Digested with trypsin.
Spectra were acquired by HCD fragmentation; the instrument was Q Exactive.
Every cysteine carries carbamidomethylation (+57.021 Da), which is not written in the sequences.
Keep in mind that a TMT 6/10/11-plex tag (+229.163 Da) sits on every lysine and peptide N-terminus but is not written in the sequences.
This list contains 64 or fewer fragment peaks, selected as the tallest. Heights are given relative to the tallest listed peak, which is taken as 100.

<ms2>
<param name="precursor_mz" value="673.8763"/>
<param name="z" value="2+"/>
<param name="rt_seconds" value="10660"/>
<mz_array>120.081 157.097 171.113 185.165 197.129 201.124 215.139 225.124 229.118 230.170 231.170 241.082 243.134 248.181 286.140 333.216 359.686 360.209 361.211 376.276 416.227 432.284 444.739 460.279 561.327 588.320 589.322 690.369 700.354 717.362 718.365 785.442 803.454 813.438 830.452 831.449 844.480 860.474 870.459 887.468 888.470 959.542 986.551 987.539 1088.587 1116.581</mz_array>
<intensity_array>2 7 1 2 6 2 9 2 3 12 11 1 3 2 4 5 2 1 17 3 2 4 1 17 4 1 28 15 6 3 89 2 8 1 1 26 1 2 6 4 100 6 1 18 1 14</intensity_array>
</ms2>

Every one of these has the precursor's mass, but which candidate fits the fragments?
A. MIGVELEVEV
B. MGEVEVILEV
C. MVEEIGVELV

C: MVEEIGVELV.

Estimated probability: 99%
Annotated peaks: {"y2": 231.17, "y3": 360.21, "y8": 887.47, "b1": 361.21, "b2": 460.28, "b3": 589.32, "b4": 718.37, "b5": 831.45, "b6": 888.47, "b7": 987.54, "b8": 1116.58, "b4-18": 700.35, "b5-18": 813.44, "b6-18": 870.46, "a1": 333.22, "a2": 432.28, "a3": 561.33, "a4": 690.37, "a5": 803.45, "a6": 860.47, "a7": 959.54, "a8": 1088.59, "internal-GV": 157.10, "internal-IG": 171.11, "internal-VE-28": 201.12, "internal-EI-28": 215.14, "internal-EI-18": 225.12, "internal-VE": 229.12, "internal-EI": 243.13, "internal-GVE": 286.14, "whole tag": 230.17}